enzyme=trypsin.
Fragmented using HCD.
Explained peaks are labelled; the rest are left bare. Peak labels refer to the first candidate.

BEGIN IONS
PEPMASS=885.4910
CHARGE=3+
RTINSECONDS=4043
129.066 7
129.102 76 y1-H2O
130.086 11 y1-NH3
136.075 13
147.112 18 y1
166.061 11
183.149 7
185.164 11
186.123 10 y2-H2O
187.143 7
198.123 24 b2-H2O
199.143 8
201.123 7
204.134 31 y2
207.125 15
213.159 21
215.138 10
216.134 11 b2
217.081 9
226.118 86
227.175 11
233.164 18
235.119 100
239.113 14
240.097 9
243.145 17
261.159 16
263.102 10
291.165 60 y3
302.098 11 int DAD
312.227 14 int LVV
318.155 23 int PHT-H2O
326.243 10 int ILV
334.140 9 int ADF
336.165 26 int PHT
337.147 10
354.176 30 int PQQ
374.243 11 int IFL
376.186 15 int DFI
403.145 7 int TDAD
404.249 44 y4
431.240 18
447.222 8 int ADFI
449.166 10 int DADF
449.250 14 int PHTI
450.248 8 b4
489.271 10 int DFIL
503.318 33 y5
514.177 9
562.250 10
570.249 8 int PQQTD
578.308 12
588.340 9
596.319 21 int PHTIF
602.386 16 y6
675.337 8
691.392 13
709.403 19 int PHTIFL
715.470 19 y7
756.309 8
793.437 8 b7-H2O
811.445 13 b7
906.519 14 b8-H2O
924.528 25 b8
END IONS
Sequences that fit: {"SKPHTIFLPQQTDADFILVVLSGK": "90%"}
PTMs: none; Elemental formula: C123H196N30O35; Intensity explained: 57%; Cleavages seen: 11 of 23; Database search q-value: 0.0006; Residues the ladder does not order: S1-K2, P3-H4, T5-F7, P9-I17